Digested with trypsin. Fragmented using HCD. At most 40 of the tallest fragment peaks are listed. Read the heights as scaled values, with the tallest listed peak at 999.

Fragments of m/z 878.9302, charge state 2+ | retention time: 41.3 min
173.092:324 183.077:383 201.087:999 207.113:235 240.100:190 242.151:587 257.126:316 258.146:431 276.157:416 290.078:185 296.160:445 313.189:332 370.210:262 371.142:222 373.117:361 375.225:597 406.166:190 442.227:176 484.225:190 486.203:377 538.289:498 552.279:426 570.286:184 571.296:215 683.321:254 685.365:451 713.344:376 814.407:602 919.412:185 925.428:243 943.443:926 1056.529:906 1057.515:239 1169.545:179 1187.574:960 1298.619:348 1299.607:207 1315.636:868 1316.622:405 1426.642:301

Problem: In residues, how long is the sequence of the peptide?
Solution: It contains 14 residues.

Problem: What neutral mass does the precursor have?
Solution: 1755.846 Da, found by subtracting 1.00728 from the m/z and multiplying the difference by 2.

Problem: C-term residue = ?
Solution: K, that is, lysine.

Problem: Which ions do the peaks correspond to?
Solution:
a2 173.092
b2-H2O 183.077
b2 201.087
int(LQ) 242.151
int(QQ) 257.126
y2-H2O 258.146
y2 276.157
b3-H2O 296.160
int(ALQ) 313.189
int(LQQ) 370.210
y3 375.225
b4 442.227
y4 538.289
b5-H2O 552.279
b5 570.286
b6-H2O 683.321
y5 685.365
y11-H2O++ 713.344
b7 814.407
b8-H2O 925.428
b8 943.443
y8 1056.529
y9-H2O 1169.545
y9 1187.574
y10-NH3 1298.619
y10 1315.636
y11-NH3 1426.642

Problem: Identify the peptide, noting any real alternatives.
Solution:
1) EALQQMIEEFYVEK (confidence 99%)

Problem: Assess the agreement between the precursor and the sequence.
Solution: The error is +3.9 ppm, given a calculated m/z of 878.9267.

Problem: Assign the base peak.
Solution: Ion b2 is the peak at m/z 201.087: the first 2 residues (EA), charge 1+.